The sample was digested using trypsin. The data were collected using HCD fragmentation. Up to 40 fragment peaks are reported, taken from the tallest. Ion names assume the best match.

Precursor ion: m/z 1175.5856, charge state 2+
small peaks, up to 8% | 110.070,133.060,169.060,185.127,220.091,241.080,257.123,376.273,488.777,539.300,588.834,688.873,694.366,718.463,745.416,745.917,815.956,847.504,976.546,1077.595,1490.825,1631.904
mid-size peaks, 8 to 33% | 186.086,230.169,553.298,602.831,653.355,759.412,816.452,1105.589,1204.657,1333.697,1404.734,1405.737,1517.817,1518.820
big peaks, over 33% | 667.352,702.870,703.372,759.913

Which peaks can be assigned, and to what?
703.372 [b(8)++ 13C] | 702.870 [b(8)++] | 759.913 [b(9)++ 13C] | 759.412 [b(9)++] | 1405.737 [b(8) 13C] | 1333.697 [b(7)] | 1404.734 [b(8)] | 230.169 [cleaved tag] | 1518.820 [b(9) 13C] | 1105.589 [b(5)] | 1517.817 [b(9)] | 1204.657 [b(6)] | 976.546 [b(4)] | 133.060 [y(1)] | 1077.595 [a(5)] | 220.091 [y(2)] | 718.463 [b(2)] | 257.123 [internal AGQ] | 815.956 [b(10)++] | 847.504 [b(3)]

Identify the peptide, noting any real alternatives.
[TMT6plex]-MK[TMT6plex]EEEVEALLAGQEDSN
Estimated confidence: 99%

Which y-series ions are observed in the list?
y1 and y2.